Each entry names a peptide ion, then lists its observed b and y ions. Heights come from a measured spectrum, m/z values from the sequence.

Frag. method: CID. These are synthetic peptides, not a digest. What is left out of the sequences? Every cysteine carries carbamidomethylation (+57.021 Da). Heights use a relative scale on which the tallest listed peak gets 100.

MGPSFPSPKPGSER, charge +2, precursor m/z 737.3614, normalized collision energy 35
ion 286.122: 1 "b(3)"
ion 304.162: 1 "y(2)"
ion 373.154: 1 "b(4)"
ion 477.754: 4 "y(9)++"
ion 520.222: 6 "b(5)"
ion 545.268: 24 "y(5)"
ion 551.288: 7 "y(10)++"
ion 643.330: 27 "y(12)++"
ion 671.841: 11 "y(13)++"
ion 673.363: 3 "y(6)"
ion 704.307: 3 "b(7)"
ion 770.416: 13 "y(7)"
ion 857.448: 6 "y(8)"
ion 929.455: 7 "b(9)"
ion 954.500: 100 "y(9)"
ion 1083.529: 3 "b(11)"
ion 1101.569: 5 "y(10)"
ion 1170.561: 2 "b(12)"
ion 1188.601: 3 "y(11)"
ion 1299.604: 4 "b(13)"

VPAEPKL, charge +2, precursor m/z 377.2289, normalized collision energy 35
ion 132.102: 1 "y(1)"
ion 197.128: 6 "b(2)"
ion 311.682: 3 "b(6)++"
ion 327.695: 100 "y(6)++"
ion 357.250: 10 "y(3)"
ion 397.208: 6 "b(4)"
ion 486.292: 1 "y(4)"
ion 557.329: 19 "y(5)"
ion 622.356: 4 "b(6)"
ion 654.382: 11 "y(6)"

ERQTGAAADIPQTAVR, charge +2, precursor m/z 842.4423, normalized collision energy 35
ion 286.151: 1 "b(2)"
ion 643.316: 1 "b(6)"
ion 670.334: 1 "b(13)++"
ion 671.383: 16 "y(6)"
ion 714.353: 2 "b(7)"
ion 777.921: 41 "y(15)++"
ion 784.468: 100 "y(7)"
ion 785.390: 17 "b(8)"
ion 899.495: 5 "y(8)"
ion 900.417: 87 "b(9)"
ion 970.532: 5 "y(9)"
ion 1013.501: 12 "b(10)"
ion 1041.569: 6 "y(10)"
ion 1112.606: 3 "y(11)"
ion 1169.627: 5 "y(12)"
ion 1238.612: 2 "b(12)"
ion 1270.675: 4 "y(13)"
ion 1398.734: 5 "y(14)"
ion 1410.697: 1 "b(14)"
ion 1509.766: 5 "b(15)"

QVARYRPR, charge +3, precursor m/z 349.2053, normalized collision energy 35
ion 175.119: 14 "y(1)"
ion 272.172: 100 "y(2)"
ion 296.172: 43 "y(4)++"
ion 374.222: 71 "y(5)++"
ion 387.722: 29 "b(6)++"
ion 409.741: 71 "y(6)++"
ion 436.248: 43 "b(7)++"
ion 459.275: 57 "y(7)++"

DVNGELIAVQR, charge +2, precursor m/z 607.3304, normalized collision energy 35
ion 175.119: 6 "y(1)"
ion 215.103: 6 "b(2)"
ion 303.178: 32 "y(2)"
ion 329.146: 5 "b(3)"
ion 386.167: 6 "b(4)"
ion 402.246: 44 "y(3)"
ion 414.751: 2 "y(7)++"
ion 473.283: 100 "y(4)"
ion 500.283: 32 "y(9)++"
ion 515.210: 19 "b(5)"
ion 549.817: 3 "y(10)++"
ion 586.367: 49 "y(5)"
ion 628.294: 19 "b(6)"
ion 699.451: 44 "y(6)"
ion 741.378: 46 "b(7)"
ion 812.415: 27 "b(8)"
ion 828.494: 8 "y(7)"
ion 885.515: 13 "y(8)"
ion 911.483: 26 "b(9)"
ion 999.558: 12 "y(9)"
ion 1039.542: 11 "b(10)"

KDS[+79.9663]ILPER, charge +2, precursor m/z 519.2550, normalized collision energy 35
ion 175.119: 13 "y(1)"
ion 244.129: 29 "b(2)"
ion 304.162: 2 "y(2)"
ion 314.195: 2 "y(5)++"
ion 401.214: 100 "y(3)"
ion 411.128: 9 "b(3)"
ion 455.208: 2 "y(7)++"
ion 514.298: 28 "y(4)"
ion 627.382: 39 "y(5)"
ion 637.296: 28 "b(5)"
ion 734.348: 1 "b(6)"
ion 794.381: 24 "y(6)"
ion 863.391: 8 "b(7)"
ion 909.408: 15 "y(7)"

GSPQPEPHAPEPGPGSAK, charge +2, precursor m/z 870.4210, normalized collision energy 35
ion 370.172: 3 "b(4)"
ion 459.256: 4 "y(5)"
ion 467.225: 2 "b(5)"
ion 516.278: 1 "y(6)"
ion 564.259: 2 "b(11)++"
ion 572.791: 13 "y(12)++"
ion 596.267: 9 "b(6)"
ion 613.330: 48 "y(7)"
ion 685.839: 29 "y(14)++"
ion 742.373: 2 "y(8)"
ion 797.368: 7 "b(17)++"
ion 798.394: 100 "y(16)++"
ion 830.379: 9 "b(8)"
ion 839.426: 38 "y(9)"
ion 841.910: 4 "y(17)++"
ion 901.416: 22 "b(9)"
ion 910.463: 15 "y(10)"
ion 998.469: 1 "b(10)"
ion 1047.522: 2 "y(11)"
ion 1127.512: 36 "b(11)"
ion 1144.575: 50 "y(12)"
ion 1224.564: 1 "b(12)"
ion 1273.617: 2 "y(13)"
ion 1281.586: 3 "b(13)"
ion 1370.670: 35 "y(14)"

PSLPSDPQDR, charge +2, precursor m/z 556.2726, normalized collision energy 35
ion 175.119: 1 "y(1)"
ion 185.092: 5 "b(2)"
ion 298.176: 14 "b(3)"
ion 395.229: 1 "b(4)"
ion 407.688: 9 "y(7)++"
ion 464.230: 21 "y(8)++"
ion 515.257: 42 "y(4)"
ion 597.288: 27 "b(6)"
ion 630.284: 2 "y(5)"
ion 717.316: 4 "y(6)"
ion 814.369: 100 "y(7)"
ion 927.453: 8 "y(8)"
ion 937.426: 3 "b(9)"
ion 1014.485: 4 "y(9)"

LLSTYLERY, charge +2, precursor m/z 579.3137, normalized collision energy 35
ion 182.081: 4 "y(1)"
ion 227.175: 28 "b(2)"
ion 314.207: 7 "b(3)"
ion 338.182: 14 "y(2)"
ion 415.255: 3 "b(4)"
ion 466.230: 7 "y(7)++"
ion 467.225: 23 "y(3)"
ion 488.777: 25 "b(8)++"
ion 522.772: 4 "y(8)++"
ion 691.403: 7 "b(6)"
ion 743.372: 24 "y(5)"
ion 820.445: 3 "b(7)"
ion 844.420: 16 "y(6)"
ion 931.452: 100 "y(7)"
ion 976.546: 14 "b(8)"
ion 1044.536: 3 "y(8)"